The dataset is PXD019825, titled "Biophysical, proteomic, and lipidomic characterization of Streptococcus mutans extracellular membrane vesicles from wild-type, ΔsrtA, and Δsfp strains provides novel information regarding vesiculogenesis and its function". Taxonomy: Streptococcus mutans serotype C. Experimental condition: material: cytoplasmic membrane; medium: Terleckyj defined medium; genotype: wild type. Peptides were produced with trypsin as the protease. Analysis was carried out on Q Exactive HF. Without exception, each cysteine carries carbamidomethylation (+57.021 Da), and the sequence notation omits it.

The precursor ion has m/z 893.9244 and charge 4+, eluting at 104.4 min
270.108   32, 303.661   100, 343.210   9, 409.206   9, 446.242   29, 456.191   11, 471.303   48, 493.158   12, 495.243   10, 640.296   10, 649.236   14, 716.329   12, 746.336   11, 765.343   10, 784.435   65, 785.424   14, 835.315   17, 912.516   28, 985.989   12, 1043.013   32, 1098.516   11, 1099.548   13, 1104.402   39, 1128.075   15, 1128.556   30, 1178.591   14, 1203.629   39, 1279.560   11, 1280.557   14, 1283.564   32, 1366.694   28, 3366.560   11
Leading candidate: M[Oxidation]PM[Oxidation]QEWGPDLTGIDFDDIIYYQKPTDKPAR
Confidence in the match: 90%
Could also be: -
Mods: oxidation on M1 and oxidation on M3
Chemical formula: C160H238N38O51S2
Precursor mass error: +1.3 ppm
Share of listed intensity explained: 56%
Backbone bonds with an ion: 13 of 29
From protein: Fe-S cluster assembly protein SufB (sufB, A0AAX1K1K6)
Annotation:
- GPD internal, 270.108
- y3, 343.210
- b4-CH4SO, 456.191
- y4, 471.303
- DFDD internal, 493.158
- b5, 649.236
- y7, 784.435
- b6, 835.315
- y8, 912.516
- y17++, 1043.013
- y18++, 1099.548
- b9, 1104.402
- y19++, 1128.075
- y20++, 1178.591
- y10, 1203.629
- y11, 1366.694